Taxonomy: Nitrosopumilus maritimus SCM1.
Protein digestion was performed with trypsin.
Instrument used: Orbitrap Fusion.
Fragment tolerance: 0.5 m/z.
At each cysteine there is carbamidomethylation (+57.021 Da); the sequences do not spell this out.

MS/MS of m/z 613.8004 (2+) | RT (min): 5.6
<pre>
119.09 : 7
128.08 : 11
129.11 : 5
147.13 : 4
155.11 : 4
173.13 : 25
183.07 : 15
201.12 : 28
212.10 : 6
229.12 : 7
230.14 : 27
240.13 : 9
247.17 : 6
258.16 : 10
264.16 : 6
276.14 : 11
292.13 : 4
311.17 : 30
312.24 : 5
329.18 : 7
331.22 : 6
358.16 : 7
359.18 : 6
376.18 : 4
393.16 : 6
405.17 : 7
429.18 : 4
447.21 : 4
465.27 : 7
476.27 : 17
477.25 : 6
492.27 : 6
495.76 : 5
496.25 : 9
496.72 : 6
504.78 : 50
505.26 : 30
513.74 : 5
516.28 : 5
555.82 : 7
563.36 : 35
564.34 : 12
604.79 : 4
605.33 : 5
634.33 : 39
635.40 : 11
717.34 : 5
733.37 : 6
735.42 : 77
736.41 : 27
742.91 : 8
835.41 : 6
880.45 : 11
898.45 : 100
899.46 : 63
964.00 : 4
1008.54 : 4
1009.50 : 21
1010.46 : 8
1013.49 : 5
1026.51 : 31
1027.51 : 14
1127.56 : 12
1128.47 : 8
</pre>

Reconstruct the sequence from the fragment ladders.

The precursor appears at m/z 613.8004 with charge 2+; its neutral mass is 1225.586 Da.

y ions: C-terminus first, starting mass water plus a proton (19.018):
y1 147.13: +128.11 = K/Q
y2 276.14: +129.01 = E
y3 405.17: +129.03 = E
y4 476.27: +71.10 = A
y5 563.36: +87.09 = S
y6 634.33: +70.97 = A
y7 735.42: +101.09 = T
y8 898.45: +163.03 = Y
y9 1026.51: +128.06 = K/Q
y10 1127.56: +101.05 = T
From the last y ion up to MH+: 99.03 = V

Starting from a proton (1.007), the b series reads from the N-terminus:
b2 201.12: +200.11 = a gap, perhaps A + E, or L/I + S, or T + V
b3 329.18: +128.06 = K/Q
b4 492.27: +163.09 = Y

Record: peptide VTQYTASAEEK, matched; mass 1225.583 Da, calculated. The mass differences alone cannot distinguish K from Q.

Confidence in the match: confident
Matched peaks: 898.45: y(8), 735.42: y(7), 899.46: y(8) 13C, 504.78: y(9)-H2O(2+), 634.33: y(6), 563.36: y(5), 1026.51: y(9), 311.17: b(3)-H2O, 201.12: b(2), 736.41: y(7) 13C, 173.13: a(2), 1009.50: y(9)-NH3, 476.27: y(4), 183.07: b(2)-H2O, 1027.51: y(9) 13C, 1127.56: y(10), 276.14: y(2), 635.40: y(6) 13C, 880.45: y(8)-H2O, 258.16: y(2)-H2O, 1128.47: y(10) 13C, 1010.46: y(9)-NH3 13C, 405.17: y(3), 329.18: b(3), 733.37: b(7)-H2O, 477.25: y(4) 13C, 492.27: b(4), 513.74: y(9)(2+), 717.34: y(7)-H2O, 1008.54: y(9)-H2O, 604.79: precursor-H2O(2+), 147.13: y(1)